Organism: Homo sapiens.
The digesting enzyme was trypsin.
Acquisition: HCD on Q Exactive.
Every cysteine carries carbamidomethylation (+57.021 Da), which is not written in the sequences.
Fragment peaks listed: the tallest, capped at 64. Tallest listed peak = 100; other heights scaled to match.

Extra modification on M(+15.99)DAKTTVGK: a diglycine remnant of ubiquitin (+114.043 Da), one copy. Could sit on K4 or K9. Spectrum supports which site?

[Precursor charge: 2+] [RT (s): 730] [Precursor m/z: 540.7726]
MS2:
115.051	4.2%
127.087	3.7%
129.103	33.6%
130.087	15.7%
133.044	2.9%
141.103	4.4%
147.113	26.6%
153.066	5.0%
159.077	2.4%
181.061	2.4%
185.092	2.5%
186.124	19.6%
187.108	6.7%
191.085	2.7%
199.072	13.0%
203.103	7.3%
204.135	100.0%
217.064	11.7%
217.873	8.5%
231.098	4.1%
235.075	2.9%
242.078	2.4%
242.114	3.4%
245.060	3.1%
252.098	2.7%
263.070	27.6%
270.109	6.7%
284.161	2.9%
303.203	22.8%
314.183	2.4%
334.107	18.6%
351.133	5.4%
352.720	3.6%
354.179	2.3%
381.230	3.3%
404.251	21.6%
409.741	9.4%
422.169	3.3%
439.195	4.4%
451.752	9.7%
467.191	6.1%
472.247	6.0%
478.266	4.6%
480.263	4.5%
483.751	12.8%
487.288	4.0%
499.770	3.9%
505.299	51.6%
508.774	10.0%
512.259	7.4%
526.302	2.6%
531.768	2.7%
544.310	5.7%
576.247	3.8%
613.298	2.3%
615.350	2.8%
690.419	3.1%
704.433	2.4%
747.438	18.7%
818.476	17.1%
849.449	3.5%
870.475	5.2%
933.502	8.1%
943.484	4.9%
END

The ions y1 at 147.113, y2 at 204.135 and y5 at 505.299 fit K4 and not K9. Site assignment: K4 (M(+15.99)DAK(+114.04)TTVGK).

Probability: 99%
Peak assignments: y1-H2O = 129.10; y1-NH3 = 130.09; y1 = 147.11; int(TT-H2O) = 185.09; y2-H2O = 186.12; y2-NH3 = 187.11; b2-CH4SO = 199.07; int(TT) = 203.10; y2 = 204.14; a2 = 235.08; b2-H2O = 245.06; b2 = 263.07; b3-CH4SO = 270.11; y3 = 303.20; int(AK(+114.04)) = 314.18; b3 = 334.11; y4 = 404.25; y7++ = 409.74; y5-H2O = 487.29; y5 = 505.30; precursor-CH4SO++ = 508.77; precursor-H2O++ = 531.77; int(K(+114.04)TTV) = 544.31; b4 = 576.25; b5-CH4SO = 613.30; y6 = 747.44; y7 = 818.48; y8 = 933.50